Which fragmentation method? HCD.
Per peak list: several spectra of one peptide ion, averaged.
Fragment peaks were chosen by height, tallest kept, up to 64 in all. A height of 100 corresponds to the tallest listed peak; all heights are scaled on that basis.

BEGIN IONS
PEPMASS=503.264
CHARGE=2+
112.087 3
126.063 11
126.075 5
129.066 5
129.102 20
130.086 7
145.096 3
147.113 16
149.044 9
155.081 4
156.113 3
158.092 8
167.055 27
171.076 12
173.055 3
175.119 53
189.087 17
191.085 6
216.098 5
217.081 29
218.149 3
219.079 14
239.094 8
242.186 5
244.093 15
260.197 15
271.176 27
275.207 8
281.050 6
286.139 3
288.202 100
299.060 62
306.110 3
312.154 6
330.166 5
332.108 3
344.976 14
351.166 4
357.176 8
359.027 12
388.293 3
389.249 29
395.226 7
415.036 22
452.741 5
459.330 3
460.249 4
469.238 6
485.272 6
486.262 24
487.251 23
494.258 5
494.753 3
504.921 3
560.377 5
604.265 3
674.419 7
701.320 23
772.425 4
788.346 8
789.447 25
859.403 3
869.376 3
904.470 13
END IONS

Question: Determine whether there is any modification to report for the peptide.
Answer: Yes, specifically deamidation on N3.

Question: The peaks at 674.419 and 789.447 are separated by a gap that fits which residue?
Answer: Spacing 115.028 -> asparagine (N) with deamidation, residue mass 115.027.

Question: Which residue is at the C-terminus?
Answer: K = lysine.

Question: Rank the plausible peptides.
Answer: {"TDN[Deamidated]NTALKK": "98%"}

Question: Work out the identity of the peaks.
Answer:
- 129.10: y1-H2O
- 130.09: y1-NH3
- 147.11: y1
- 189.09: a2
- 217.08: b2
- 275.21: y2
- 332.11: b3
- 388.29: y3
- 395.23: y7²⁺
- 452.74: y8²⁺
- 459.33: y4
- 494.26: prec-H2O²⁺
- 494.75: prec-NH3²⁺
- 560.38: y5
- 674.42: y6
- 772.43: y7-NH3
- 789.45: y7
- 904.47: y8

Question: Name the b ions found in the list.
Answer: b2 and b3.